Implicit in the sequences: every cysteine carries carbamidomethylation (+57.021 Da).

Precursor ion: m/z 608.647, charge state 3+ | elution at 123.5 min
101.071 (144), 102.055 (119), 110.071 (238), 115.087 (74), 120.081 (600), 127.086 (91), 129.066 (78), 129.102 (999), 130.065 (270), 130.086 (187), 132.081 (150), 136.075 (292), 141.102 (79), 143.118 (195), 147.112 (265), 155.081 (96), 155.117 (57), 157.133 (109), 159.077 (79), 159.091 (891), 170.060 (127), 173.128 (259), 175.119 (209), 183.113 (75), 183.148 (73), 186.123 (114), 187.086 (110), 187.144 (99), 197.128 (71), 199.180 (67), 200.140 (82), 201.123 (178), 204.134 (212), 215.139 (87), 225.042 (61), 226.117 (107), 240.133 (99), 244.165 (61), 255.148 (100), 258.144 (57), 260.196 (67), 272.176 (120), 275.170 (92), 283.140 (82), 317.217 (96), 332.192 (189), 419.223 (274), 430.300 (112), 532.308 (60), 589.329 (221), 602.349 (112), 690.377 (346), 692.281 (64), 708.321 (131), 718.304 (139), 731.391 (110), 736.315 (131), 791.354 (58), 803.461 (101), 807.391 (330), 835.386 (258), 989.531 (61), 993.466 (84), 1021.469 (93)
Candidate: GGFRGCTVWLTGLSGAGK (99%)
Chemical formula: C80H126N24O23S | Theoretical neutral mass: 1822.9148 Da | Bonds covered: 11 of 17 | Precursor neutral mass: 1822.919 Da | Stretches of unproven order: G1-T7
What each peak is:
m/z 129.102: y1-H2O
m/z 159.091: imm. W
m/z 120.081: imm. F
m/z 690.377: y8
m/z 807.391: a8
m/z 419.223: y5
m/z 147.112: y1
m/z 835.386: b8
m/z 589.329: y7
m/z 204.134: y2
m/z 332.192: y4
m/z 130.086: y1-NH3
m/z 718.304: b7-H2O
m/z 708.321: a7
m/z 736.315: b7
m/z 186.123: y2-H2O
m/z 803.461: y9
m/z 1021.469: b9
m/z 275.170: y3
m/z 993.466: a9
m/z 989.531: y10
m/z 532.308: y6
m/z 258.144: y3-NH3

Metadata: organism=Homo sapiens. enzyme=trypsin. Peptide fragmentation: HCD.